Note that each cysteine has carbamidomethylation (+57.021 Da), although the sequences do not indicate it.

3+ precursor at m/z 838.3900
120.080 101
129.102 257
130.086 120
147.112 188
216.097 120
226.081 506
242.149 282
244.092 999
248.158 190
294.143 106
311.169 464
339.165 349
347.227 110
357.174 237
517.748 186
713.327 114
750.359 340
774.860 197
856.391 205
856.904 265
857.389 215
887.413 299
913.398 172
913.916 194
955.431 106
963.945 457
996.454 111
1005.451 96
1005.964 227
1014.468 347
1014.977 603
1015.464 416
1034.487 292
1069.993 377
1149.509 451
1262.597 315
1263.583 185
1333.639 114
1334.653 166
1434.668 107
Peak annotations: y_1+ = 147.112, y_2+ = 248.158, y_3+ = 347.227, y_7+ = 750.359, y_8+ = 887.413, y_9+ = 1034.487, y_9++ = 517.748, y_10+ = 1149.509, y_11+ = 1262.597, y_12+ = 1333.639, y_13+ = 1434.668, y_14++ = 774.860, y_15++ = 856.391, y_17++ = 963.945, y_18++ = 1014.468, b_2+ = 244.092, b_3+ = 357.174, y_1-H2O+ = 129.102, y_1-NH3+ = 130.086, y_17-NH3++ = 955.431, y_18-H2O++ = 1005.451, y_18-NH3++ = 1005.964, y_19-NH3++ = 1069.993, b_2-H2O+ = 226.081, b_3-H2O+ = 339.165, a_2+ = 216.097, int IQ = 242.149, immonium F = 120.080, y_18++ isotope = 1014.977, y_12+ isotope = 1334.653
Possible peptides:
#1 ENIQTTNYNTALDFHSNSDVTK isolated at M+1 (very likely)
Calculated monoisotopic mass: 2511.1514 Da
Explained intensity: 79%
Observed mass: 2512.148 Da (M+1 peak)
Residues the ladder does not order: E1-N2, T6-N7, S16-D19

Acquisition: Organism of origin: Homo sapiens. Digestion was done with trypsin. Precursors were fragmented using HCD.